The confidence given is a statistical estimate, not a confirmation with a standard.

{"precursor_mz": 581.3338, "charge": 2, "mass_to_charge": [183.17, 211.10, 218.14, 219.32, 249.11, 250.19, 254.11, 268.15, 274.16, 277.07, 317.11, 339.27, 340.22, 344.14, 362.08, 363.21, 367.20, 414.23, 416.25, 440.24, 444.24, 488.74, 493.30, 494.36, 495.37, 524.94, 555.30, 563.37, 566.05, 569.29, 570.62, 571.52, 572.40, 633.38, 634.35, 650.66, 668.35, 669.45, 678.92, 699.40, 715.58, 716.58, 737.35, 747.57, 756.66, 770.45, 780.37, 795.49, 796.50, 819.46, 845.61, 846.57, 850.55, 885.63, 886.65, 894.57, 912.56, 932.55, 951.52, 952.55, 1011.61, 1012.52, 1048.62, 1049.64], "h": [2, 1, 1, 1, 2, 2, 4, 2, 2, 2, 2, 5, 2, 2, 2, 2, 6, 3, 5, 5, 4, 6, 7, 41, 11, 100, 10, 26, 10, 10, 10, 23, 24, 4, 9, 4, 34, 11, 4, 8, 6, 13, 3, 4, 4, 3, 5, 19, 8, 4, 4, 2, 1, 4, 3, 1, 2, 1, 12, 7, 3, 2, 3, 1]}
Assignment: IPGVWDPFVK[+4.0251] 99%
Mods: a SILAC label on K10; Chemical formula: C58H80[2H]4N12O13; Error: -0.1 ppm; Intensity explained: 55%; Cleavages seen: 5 of 9; Organism: Homo sapiens; Measured neutral mass: 1160.653 Da; Order not fixed by the main ion series: G3-V4, W5-D6, P7-V9
Peak labels: a2+ at 183.17, a4+ at 339.27, b4+ at 367.20, y4+ at 494.36, y4+ isotope at 495.37, y9++ at 524.94, precursor-H2O++ at 572.40, b6+ at 668.35, b6+ isotope at 669.45, y6+ at 795.49, y6+ isotope at 796.50, y8+ at 951.52, y8+ isotope at 952.55, b9+ at 1011.61, b9+ isotope at 1012.52, y9+ at 1048.62, y9+ isotope at 1049.64

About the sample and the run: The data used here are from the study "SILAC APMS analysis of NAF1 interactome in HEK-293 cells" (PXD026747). The sample is from Homo sapiens. The sample: strain: Flp-In T-REx 293; material: cells; time: 3 h induction. The protease used was trypsin. The data come from LTQ Orbitrap Elite. Fragment m/z values are accurate only to about 0.5.